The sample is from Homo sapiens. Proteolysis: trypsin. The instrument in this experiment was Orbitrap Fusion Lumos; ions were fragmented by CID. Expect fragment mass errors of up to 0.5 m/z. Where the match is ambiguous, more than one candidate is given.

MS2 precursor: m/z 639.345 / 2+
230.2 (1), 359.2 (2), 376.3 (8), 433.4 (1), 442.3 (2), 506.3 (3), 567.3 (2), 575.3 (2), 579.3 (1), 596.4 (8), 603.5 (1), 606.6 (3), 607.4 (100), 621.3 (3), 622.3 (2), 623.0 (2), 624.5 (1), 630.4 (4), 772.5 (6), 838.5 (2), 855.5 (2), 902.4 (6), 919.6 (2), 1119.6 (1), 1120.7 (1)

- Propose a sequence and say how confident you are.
  [TMT6plex]-EM[Oxidation]PPSDK[TMT6plex] [0.98]

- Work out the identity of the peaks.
  376.3 → y1
506.3 → b2
575.3 → a3
630.4 → precursor-H2O++
772.5 → y5